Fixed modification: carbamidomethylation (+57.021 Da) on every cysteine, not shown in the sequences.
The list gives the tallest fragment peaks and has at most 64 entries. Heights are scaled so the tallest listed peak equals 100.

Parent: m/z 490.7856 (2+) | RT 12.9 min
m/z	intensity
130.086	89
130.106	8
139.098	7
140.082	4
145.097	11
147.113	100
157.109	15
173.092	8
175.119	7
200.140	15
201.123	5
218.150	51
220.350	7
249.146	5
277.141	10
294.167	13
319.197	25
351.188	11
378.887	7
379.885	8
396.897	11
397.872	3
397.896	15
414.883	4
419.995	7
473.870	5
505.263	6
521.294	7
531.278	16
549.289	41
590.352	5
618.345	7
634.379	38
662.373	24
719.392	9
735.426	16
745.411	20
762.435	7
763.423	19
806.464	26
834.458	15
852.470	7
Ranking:
- RHGPTITAK [0.99]
Matched intensity: 78%
Source protein: Protein AMBP (AMBP, A0A5F5PEG5)
Position in protein: 141-149
Organism: Equus caballus
Order not shown by the fragments: R1-H2, P4-T5
Peaks accounted for:
130.086 y_1-NH3
145.097 internal TA-CO
147.113 y_1
173.092 internal TA
200.140 y_2-H2O
201.123 y_2-NH3
218.150 y_2
277.141 b_2-NH3
294.167 b_2
319.197 y_3
351.188 b_3
521.294 a_5
531.278 b_5-H2O
549.289 b_5
634.379 a_6
662.373 b_6
735.426 a_7
745.411 b_7-H2O
763.423 b_7
806.464 a_8
834.458 b_8

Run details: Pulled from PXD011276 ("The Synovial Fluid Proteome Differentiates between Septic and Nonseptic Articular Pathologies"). Sample origin: Equus caballus. The sample: material: synovial fluid; health: healthy; collection: post mortem, abattoir; extract: ProteoMiner low-abundance protein enrichment, on-bead tryptic digest. Digestion protease: trypsin. Instrument = Q Exactive.